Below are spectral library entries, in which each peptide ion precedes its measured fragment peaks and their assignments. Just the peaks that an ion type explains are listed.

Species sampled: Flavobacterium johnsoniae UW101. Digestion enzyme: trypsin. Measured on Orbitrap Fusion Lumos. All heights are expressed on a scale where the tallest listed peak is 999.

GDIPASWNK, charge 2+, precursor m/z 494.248
129.102	110	y1-18
141.102	87	PA-28 internal
147.112	87	y1
169.097	114	PA internal
173.055	80	b2
238.118	49	PAS-18 internal
244.129	44	y2-17
256.129	124	PAS internal
261.155	127	y2
274.118	54	SW internal
351.682	602	y6^2
430.206	34	y3-17
442.209	76	PASW internal
447.235	86	y3
534.267	281	y4
556.251	44	PASWN internal
605.305	261	y5
684.346	46	y6-18
685.336	37	y6-17
702.356	999	y6
Confidence: 99%

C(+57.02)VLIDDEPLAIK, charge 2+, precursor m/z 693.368
129.102	58	y1-18
130.086	40	y1-17
133.043	55	a1
147.112	79	y1
232.111	999	a2
260.106	655	b2
282.181	133	PLA internal
331.235	71	y3
373.190	304	b3
395.265	50	PLAI internal
541.372	210	y5
652.404	47	y6-18
670.413	76	y6
785.443	73	y7
900.468	371	y8
1013.551	280	y9
1126.635	346	y10
Confidence: 99%